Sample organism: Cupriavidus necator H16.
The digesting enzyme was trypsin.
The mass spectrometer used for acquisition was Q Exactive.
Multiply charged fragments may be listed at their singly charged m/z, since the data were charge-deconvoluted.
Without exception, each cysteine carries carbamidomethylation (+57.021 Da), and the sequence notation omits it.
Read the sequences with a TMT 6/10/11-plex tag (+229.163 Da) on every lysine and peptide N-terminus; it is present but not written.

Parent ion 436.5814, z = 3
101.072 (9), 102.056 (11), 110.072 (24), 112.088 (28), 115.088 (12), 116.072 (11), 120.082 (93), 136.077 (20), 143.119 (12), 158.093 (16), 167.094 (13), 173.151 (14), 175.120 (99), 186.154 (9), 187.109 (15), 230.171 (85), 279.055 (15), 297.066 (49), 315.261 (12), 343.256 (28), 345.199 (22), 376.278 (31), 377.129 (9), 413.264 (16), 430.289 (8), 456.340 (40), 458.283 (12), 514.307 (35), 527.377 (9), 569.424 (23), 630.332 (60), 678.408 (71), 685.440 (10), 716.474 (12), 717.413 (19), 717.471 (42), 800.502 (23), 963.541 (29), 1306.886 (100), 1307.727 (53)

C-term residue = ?
Arginine, written R.

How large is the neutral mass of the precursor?
Applying (m/z − 1.00728) × 3 yields 1306.722 Da.

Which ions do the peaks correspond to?
mz,ion
175.120,y1+ +R
430.289,y3+ +VR
678.408,y5+ +FT
963.541,y8+ +LGD
345.199,b1+ +D
458.283,b2+ +L
630.332,b4+ +GD
158.093,y1-NH3+
413.264,y3-NH3+
514.307,y4-NH3+
1307.727,p+
112.088,imm. R-NH3
120.082,imm. F
230.171,tag ion

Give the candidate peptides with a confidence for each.
1) DLGDFTVRR [98%]

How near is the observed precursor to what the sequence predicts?
Theory gives m/z 436.5805; the error is then +2.1 ppm.